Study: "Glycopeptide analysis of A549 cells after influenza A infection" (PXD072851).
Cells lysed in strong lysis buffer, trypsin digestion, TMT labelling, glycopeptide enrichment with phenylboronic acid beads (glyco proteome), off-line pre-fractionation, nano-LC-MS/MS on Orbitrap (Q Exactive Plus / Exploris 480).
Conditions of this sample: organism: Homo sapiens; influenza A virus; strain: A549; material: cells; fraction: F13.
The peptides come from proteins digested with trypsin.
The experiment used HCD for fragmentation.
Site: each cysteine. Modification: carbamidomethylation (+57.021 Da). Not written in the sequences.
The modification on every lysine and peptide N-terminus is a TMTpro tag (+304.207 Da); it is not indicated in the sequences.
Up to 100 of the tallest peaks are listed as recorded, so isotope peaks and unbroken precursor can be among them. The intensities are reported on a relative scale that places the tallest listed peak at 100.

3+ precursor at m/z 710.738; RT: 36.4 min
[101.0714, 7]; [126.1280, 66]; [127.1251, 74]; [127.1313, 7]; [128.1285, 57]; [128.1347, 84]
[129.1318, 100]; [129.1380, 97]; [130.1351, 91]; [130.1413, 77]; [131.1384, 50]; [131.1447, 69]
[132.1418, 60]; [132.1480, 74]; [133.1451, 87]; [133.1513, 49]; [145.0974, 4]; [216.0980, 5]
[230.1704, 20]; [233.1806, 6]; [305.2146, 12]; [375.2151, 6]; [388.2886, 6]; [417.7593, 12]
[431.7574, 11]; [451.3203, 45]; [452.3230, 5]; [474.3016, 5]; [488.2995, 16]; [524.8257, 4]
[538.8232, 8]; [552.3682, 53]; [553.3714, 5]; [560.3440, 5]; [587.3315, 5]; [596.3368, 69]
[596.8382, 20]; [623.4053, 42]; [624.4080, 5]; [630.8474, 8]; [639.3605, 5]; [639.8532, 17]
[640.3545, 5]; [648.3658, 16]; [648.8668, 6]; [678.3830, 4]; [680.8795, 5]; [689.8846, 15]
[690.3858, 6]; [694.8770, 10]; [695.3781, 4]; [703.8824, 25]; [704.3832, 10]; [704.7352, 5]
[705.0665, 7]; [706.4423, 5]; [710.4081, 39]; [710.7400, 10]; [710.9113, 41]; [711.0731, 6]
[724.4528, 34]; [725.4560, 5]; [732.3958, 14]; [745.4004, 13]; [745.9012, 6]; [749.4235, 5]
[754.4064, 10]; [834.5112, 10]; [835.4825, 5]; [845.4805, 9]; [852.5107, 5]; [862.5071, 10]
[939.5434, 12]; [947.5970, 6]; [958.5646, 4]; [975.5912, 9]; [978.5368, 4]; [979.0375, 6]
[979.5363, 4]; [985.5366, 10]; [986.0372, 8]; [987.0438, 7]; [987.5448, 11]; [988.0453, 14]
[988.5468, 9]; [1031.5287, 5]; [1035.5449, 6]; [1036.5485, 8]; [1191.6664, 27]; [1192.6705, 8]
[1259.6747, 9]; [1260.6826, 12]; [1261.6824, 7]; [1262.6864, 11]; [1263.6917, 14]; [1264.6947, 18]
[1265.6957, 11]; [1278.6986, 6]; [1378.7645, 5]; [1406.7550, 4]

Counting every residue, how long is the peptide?
Residues: 14.

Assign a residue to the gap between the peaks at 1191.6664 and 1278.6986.
Taking the difference yields 87.0322, in agreement with serine (S), residue mass 87.0320.

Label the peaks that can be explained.
  451.3203 y1
  552.3682 y2
  623.4053 y3
  724.4528 y4
  852.5107 y5
  939.5434 y6
  749.4235 b4
  375.2151 b4++
  862.5071 b5
  431.7574 b5++
  975.5912 b6
  488.2995 b6++
  538.8232 b7++
  1191.6664 b8
  596.3368 b8++
  1278.6986 b9
  639.8532 b9++
  1406.7550 b10
  703.8824 b10++
  754.4064 b11++
  706.4423 y4-H2O
  835.4825 y5-NH3
  732.3958 b4-NH3
  845.4805 b5-NH3
  958.5646 b6-NH3
  587.3315 b8-H2O++
  1260.6826 b9-H2O
  630.8474 b9-H2O++
  694.8770 b10-H2O++
  745.4004 b11-H2O++
  834.5112 a5
  947.5970 a6
  1378.7645 a10
  704.7352 precursor-H2O+++
  705.0665 precursor-NH3+++
  710.7400 precursor+++
  216.0980 SQ internal
  101.0714 imm Q
  305.2146 whole tag
  126.1280 tag reporter
  127.1251 tag reporter
  127.1313 tag reporter
  128.1285 tag reporter
  128.1347 tag reporter
  129.1318 tag reporter
  129.1380 tag reporter
  130.1351 tag reporter
  130.1413 tag reporter
  131.1384 tag reporter
  131.1447 tag reporter
  132.1418 tag reporter
  132.1480 tag reporter
  133.1451 tag reporter
  133.1513 tag reporter
  452.3230 y1 isotope
  553.3714 y2 isotope
  596.8382 b8++ isotope
  624.4080 y3 isotope
  640.3545 b9++ isotope
  695.3781 b10-H2O++ isotope
  704.3832 b10++ isotope
  711.0731 precursor+++ isotope
  725.4560 y4 isotope
  745.9012 b11-H2O++ isotope
  1192.6705 b8 isotope
  1261.6824 b9-H2O isotope
  1262.6864 b9-H2O 2nd isotope
  1263.6917 b9-H2O 3rd isotope

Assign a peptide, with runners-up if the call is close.
1) RNSSILTDSQTATK (0.99)

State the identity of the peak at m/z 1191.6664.
Identity of m/z 1191.6664: b8 - the first 8 residues (RNSSILTD), charge 1+.